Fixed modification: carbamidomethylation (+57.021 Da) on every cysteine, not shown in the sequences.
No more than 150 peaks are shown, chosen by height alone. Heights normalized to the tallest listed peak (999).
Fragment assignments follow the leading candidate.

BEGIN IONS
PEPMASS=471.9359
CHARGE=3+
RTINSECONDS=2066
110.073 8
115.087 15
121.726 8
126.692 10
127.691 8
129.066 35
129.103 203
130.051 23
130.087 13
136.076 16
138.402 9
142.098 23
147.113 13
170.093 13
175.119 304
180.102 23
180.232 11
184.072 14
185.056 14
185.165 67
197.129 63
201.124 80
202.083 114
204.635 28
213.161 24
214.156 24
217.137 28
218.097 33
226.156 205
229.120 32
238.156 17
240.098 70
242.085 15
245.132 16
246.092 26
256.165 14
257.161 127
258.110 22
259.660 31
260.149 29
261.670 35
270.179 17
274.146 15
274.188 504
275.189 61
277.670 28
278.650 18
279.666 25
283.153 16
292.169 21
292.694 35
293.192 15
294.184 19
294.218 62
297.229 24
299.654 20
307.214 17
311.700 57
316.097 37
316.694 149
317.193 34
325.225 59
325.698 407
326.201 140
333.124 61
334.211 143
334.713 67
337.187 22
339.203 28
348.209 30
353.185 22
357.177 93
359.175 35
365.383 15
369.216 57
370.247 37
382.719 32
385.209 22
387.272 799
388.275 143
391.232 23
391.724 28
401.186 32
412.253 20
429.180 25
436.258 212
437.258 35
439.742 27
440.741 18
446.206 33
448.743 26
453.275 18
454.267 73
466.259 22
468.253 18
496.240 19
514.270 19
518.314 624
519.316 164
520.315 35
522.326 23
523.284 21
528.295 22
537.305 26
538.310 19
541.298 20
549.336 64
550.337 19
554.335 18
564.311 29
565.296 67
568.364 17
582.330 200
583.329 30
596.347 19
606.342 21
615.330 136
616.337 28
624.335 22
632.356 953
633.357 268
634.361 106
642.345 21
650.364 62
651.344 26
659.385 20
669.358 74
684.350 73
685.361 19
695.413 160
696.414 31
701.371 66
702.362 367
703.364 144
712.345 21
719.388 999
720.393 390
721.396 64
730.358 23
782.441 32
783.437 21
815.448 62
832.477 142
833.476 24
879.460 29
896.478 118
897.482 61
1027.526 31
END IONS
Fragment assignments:
175.119 y1
274.188 y2
387.272 y3
518.314 y4
259.660 y4++
632.356 y5
719.388 y6
832.477 y7
226.156 b2
325.225 b3
454.267 b4
582.330 b5
695.413 b6
348.209 b6++
782.441 b7
391.724 b7++
896.478 b8
448.743 b8++
1027.526 b9
514.270 b9++
257.161 y2-NH3
370.247 y3-NH3
615.330 y5-NH3
701.371 y6-H2O
702.362 y6-NH3
815.448 y7-NH3
650.364 y11-NH3++
307.214 b3-H2O
436.258 b4-H2O
564.311 b5-H2O
565.296 b5-NH3
283.153 b5-NH3++
339.203 b6-H2O++
382.719 b7-H2O++
879.460 b8-NH3
439.742 b8-H2O++
297.229 a3
554.335 a5
466.259 p-NH3+++
184.072 internal SN-H2O
185.165 internal IV-CO
201.124 internal LS
202.083 internal SN
213.161 internal IV
217.137 internal MI-CO
218.097 internal NM-CO
229.120 internal VE
240.098 internal EQ-H2O
245.132 internal MI
246.092 internal NM
258.110 internal EQ
333.124 internal SNM
357.177 internal VEQ
359.175 internal NMI
446.206 internal LSNM
275.189 y2 isotope
388.275 y3 isotope
437.258 b4-H2O isotope
519.316 y4 isotope
520.315 y4 2nd isotope
583.329 b5 isotope
616.337 y5-NH3 isotope
633.357 y5 isotope
634.361 y5 2nd isotope
696.414 b6 isotope
703.364 y6-NH3 isotope
720.393 y6 isotope
721.396 y6 2nd isotope
833.476 y7 isotope
897.482 b8 isotope
Possible sequences:
1. PKVEQLSNMIVR 0.99
PTMs: none
Monoisotopic mass: 1412.7810 Da
Bonds covered: 10 of 11
Protein match: Transforming growth factor beta-1 proprotein (TGFB1, P01137)
Position in protein: 374-385
Protein's organism: Homo sapiens
Precursor neutral mass: 1412.786 Da
Residues the ladder does not order: P1-K2

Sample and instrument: organism=Homo sapiens. Proteolysis: trypsin. Note that fragmentation was by HCD.